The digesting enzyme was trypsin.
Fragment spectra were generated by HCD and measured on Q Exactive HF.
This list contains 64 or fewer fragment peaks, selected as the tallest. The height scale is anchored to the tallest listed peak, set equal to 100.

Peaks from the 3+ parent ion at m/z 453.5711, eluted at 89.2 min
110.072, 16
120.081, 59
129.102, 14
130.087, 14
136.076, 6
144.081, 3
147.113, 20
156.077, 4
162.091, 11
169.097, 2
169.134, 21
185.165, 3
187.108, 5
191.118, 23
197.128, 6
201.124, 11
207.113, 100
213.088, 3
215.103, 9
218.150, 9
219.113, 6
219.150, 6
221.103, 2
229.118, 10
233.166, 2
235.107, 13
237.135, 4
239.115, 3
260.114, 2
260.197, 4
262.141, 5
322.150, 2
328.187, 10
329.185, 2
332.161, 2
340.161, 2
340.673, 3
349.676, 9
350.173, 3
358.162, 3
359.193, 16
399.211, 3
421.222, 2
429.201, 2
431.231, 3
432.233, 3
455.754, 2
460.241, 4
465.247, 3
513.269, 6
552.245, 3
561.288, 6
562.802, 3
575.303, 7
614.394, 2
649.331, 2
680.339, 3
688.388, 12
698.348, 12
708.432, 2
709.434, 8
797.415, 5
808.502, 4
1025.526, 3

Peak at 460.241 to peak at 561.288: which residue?
Measured gap 101.047 versus residue mass 101.048: a match to threonine (T).

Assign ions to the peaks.
m/z 147.11: y1 +K
m/z 262.14: y2 +D
m/z 359.19: y3 +P
m/z 460.24: y4 +T
m/z 561.29: y5 +T
m/z 698.35: y6 +H
m/z 349.68: y6++
m/z 797.42: y7 +V
m/z 399.21: y7++
m/z 455.75: y8++ +L
m/z 1025.53: y9 +D
m/z 513.27: y9++
m/z 562.80: y10++ +V
m/z 235.11: b2 +SF
m/z 129.10: y1-H2O
m/z 130.09: y1-NH3
m/z 680.34: y6-H2O
m/z 340.67: y6-H2O++
m/z 207.11: a2
m/z 187.11: int(VD-CO)
m/z 201.12: int(DL-CO)
m/z 213.09: int(PD)
m/z 215.10: int(VD)
m/z 221.10: int(HT-H2O)
m/z 229.12: int(DL)
m/z 237.14: int(VH)
m/z 239.12: int(HT)
m/z 322.15: int(HTT-H2O)
m/z 328.19: int(VDL)
m/z 340.16: int(HTT)
m/z 465.25: int(DLVH)
m/z 110.07: immonium H
m/z 120.08: immonium F

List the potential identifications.
SFVDLVHTTPDK
Conf.: firm

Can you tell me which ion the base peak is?
The ion a2 accounts for m/z 207.113: the first 2 residues (SF), charge 1+, minus CO.

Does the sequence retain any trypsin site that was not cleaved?
No missed sites.